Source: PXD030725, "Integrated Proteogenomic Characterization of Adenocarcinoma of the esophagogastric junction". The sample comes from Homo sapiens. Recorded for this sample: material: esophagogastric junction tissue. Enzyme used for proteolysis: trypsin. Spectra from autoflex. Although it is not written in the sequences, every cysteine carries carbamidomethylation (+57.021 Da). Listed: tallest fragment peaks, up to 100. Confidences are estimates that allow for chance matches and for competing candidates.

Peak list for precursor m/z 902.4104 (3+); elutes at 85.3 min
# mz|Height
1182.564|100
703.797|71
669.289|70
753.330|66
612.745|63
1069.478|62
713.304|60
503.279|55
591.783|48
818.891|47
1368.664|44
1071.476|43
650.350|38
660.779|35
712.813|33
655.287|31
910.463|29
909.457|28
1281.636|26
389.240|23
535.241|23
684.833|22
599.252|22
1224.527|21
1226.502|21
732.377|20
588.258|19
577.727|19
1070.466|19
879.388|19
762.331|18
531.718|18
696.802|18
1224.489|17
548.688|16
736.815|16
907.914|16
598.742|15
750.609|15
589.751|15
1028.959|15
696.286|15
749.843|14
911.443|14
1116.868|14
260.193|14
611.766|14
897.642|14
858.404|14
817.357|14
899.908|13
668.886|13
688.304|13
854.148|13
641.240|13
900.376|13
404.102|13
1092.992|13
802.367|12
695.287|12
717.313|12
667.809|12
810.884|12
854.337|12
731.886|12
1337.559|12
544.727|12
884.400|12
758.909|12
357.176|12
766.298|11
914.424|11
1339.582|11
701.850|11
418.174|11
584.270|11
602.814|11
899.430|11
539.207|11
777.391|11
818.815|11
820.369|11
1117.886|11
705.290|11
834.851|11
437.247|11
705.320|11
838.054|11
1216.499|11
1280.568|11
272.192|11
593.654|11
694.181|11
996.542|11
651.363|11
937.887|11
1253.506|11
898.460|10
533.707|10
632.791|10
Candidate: LYHCAAYNCAISVICCVFNELK (confidence 0.99)
Formula: C118H181N31O34S4; Monoisotopic mass: 2704.2270 Da; Precursor mass error: -6.5 ppm; Explained intensity: 49%; Cleavages seen: 11 of 21; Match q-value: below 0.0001; Observed mass: 2704.209 Da
Marked peaks: 1182.564 [y9] | 703.797 [b12-H2O²⁺] | 669.289 [b11²⁺] | 753.330 [b13-H2O²⁺] | 612.745 [b10²⁺] | 1069.478 [y8] | 503.279 [y4] | 591.783 [y9²⁺] | 818.891 [b14²⁺] | 1368.664 [y11] | 650.350 [y5] | 660.779 [b11-NH3²⁺] | 712.813 [b12²⁺] | 910.463 [y7 13C] | 909.457 [y7] | 1281.636 [y10] | 389.240 [y3] | 535.241 [y8²⁺] | 684.833 [y11²⁺] | 732.377 [y12-H2O²⁺] | 879.388 [b7] | 762.331 [b13²⁺] | 1224.489 [b10] | 260.193 [y2] | 1092.992 [b18-H2O²⁺] | 1337.559 [b11] | 357.176 [internal-NEL]